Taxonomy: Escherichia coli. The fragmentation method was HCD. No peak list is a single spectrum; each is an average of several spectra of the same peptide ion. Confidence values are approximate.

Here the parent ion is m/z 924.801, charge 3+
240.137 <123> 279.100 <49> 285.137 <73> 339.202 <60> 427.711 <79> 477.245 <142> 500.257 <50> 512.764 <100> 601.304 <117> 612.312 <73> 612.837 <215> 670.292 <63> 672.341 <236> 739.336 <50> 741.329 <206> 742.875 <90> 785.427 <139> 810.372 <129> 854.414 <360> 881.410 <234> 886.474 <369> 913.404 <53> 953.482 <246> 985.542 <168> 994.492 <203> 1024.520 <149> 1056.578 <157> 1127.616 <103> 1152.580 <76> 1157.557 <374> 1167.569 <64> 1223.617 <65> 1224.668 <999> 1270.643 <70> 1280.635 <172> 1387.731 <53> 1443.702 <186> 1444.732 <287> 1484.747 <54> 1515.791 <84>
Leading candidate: FHANEAAIVAQAGYPAAVTIATNMAGRG, probability 0.90
Chemical formula: C121H190N36O37S
Backbone bonds with an ion: 10 of 27
Peak identities: b2 at 285.137 | b6 at 670.292 | b7 at 741.329 | b8 at 854.414 | b8²⁺ at 427.711 | b9 at 953.482 | b9²⁺ at 477.245 | b10 at 1024.520 | b10²⁺ at 512.764 | b11 at 1152.580 | b12 at 1223.617 | b12²⁺ at 612.312 | b13 at 1280.635 | b14 at 1443.702 | PAA internal at 240.137 | PAAV internal at 339.202